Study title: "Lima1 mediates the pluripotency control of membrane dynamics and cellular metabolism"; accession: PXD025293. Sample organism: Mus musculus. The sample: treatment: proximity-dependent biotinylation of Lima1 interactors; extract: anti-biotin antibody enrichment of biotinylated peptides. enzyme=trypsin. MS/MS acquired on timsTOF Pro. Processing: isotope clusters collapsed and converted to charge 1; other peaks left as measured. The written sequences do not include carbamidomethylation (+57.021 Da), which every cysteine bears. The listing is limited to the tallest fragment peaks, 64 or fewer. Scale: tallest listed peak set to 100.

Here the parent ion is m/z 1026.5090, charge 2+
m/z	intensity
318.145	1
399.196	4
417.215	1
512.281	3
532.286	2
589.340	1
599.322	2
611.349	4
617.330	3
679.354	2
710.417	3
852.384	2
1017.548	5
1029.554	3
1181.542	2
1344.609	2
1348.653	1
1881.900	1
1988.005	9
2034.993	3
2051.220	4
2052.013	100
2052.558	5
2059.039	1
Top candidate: GLM(+15.99)VSLSTDDPLQFHFTK
Assignment confidence: very likely
Other possibilities: none found
Chemical formula: C92H142N22O29S | Calculated monoisotopic mass: 2051.0034 Da | Precursor error: +0.0 ppm | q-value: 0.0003 | From protein: AMP deaminase 2 (Ampd2, Q9DBT5) | Neutral mass: 2051.003 Da | Order not fixed by the main ion series: G1-L2, S5-L6, T8-D10, P11-Q13, H15-K18
Matched peaks:
- 532.286: y4
- 679.354: y5
- 1017.548: y8
- 1348.653: y11
- 1881.900: y16
- 318.145: b3
- 417.215: b4
- 617.330: b6
- 599.322: b6-18
- 589.340: a6
- 2052.013: prec